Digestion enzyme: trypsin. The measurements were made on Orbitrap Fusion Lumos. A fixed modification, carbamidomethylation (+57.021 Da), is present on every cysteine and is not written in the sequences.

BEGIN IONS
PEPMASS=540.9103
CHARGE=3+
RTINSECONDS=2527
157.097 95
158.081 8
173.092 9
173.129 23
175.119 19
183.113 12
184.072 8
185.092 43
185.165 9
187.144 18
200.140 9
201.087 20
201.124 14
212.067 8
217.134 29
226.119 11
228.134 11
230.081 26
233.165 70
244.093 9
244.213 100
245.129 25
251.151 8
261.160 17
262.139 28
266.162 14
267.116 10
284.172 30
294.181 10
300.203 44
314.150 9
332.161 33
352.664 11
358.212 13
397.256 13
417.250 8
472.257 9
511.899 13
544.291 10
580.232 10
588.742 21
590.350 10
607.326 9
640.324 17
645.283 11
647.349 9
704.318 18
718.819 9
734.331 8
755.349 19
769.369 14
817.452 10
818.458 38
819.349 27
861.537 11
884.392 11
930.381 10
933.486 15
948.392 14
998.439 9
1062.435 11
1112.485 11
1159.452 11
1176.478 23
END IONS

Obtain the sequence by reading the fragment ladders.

Given a precursor m/z of 540.9103 and a charge of 3+, the neutral mass equals 1619.709 Da.

y ions: C-terminus first, starting mass water plus a proton (19.018):
y2 284.172: +265.154 = a gap that may be H + K (this step gives no order)
y3 397.256: +113.084 = L/I
y4 544.291: +147.035 = M(+15.99)
y5 704.318: +160.027 = C(+57.02)
y6 819.349: +115.031 = D
y7 948.392: +129.043 = E
y8 1062.435: +114.043 = N
y9 1176.478: +114.043 = N
MH+ exceeds the last y ion by 444.24, corresponding to an unread stretch

With a proton (1.007) as the starting point, the b ladder from the N-terminus reads:
b2 185.092: +184.085 = a gap that may be P + S (this step gives no order)
b3 332.161: +147.069 = F

Across the two ladders, b 332.161 to the complement of y 1176.478: 113.08 = L/I

Putting the steps together: {184.085}FLNNEDCM[Oxidation]L{265.154}. This is not a full sequence. L = Leu or Ile.

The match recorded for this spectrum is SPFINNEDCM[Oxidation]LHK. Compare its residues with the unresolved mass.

184.085: SP, 184.085 by calculation
265.154: HK, 265.154 by calculation
Peptide mass: 1619.707 Da (calculated).

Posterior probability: 0.99
Fragment annotation: 157.097 = a2, 185.092 = b2, 266.162 = y2-H2O, 284.172 = y2, 314.150 = b3-H2O, 332.161 = b3, 352.664 = y5²⁺, 358.212 = int(PFI), 397.256 = y3, 472.257 = int(PFIN), 511.899 = y12³⁺, 544.291 = y4, 580.232 = y9-NH3²⁺, 588.742 = y9²⁺, 640.324 = y5-CH4SO, 645.283 = y10²⁺, 704.318 = y5, 718.819 = y11²⁺, 755.349 = y6-CH4SO, 819.349 = y6, 884.392 = y7-CH4SO, 930.381 = y7-H2O, 948.392 = y7, 998.439 = y8-CH4SO, 1062.435 = y8, 1112.485 = y9-CH4SO, 1159.452 = y9-NH3, 1176.478 = y9